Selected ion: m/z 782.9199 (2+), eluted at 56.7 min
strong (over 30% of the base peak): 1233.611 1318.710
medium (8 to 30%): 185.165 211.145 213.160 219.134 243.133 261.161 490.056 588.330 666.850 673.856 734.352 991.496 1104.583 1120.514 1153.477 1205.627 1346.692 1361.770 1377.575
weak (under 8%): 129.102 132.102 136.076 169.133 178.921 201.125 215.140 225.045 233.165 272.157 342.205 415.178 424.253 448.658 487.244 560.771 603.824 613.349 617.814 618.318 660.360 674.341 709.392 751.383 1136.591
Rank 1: IPVNYM[Oxidation]KELELVT, 99%
Mods: oxidation on M6; Elemental formula: C71H117N15O22S; Precursor error: +2.2 ppm; Bonds covered: 7 of 12; Protein: Beta-hexosaminidase subunit alpha (HEXA, P06865); Protein's organism: Homo sapiens; Residues whose order the peaks leave open: I1-P2, V3-N4, Y5-M6, K7-E8, V12-T13
Fragment assignments: 136.076 -> imm. Y | 185.165 -> int(LV-CO) | 201.125 -> y2-H2O+ | 211.145 -> b2+ | 213.160 -> int(LV) | 215.140 -> int(EL-CO) | 219.134 -> y2+ | 243.133 -> int(EL) | 342.205 -> int(ELV) | 424.253 -> b4+ | 487.244 -> b8-H2O++ | 673.856 -> b11++ | 734.352 -> b6+ | 991.496 -> b8+ | 1104.583 -> b9+ | 1205.627 -> a10+ | 1233.611 -> b10+ | 1318.710 -> a11+ | 1346.692 -> b11+

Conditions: Taxonomy: Homo sapiens. Sample conditions: strain: C1R.B*07:02; material: B-lymphoblastoid cells; genotype: transfected with HLA-B*07:02; treatment: uninfected; extract: HLA class I peptides immunopurified with W6/32 antibody; fraction: pool 4. These peptides were analyzed without prior protease digestion. These spectra were measured on Q Exactive.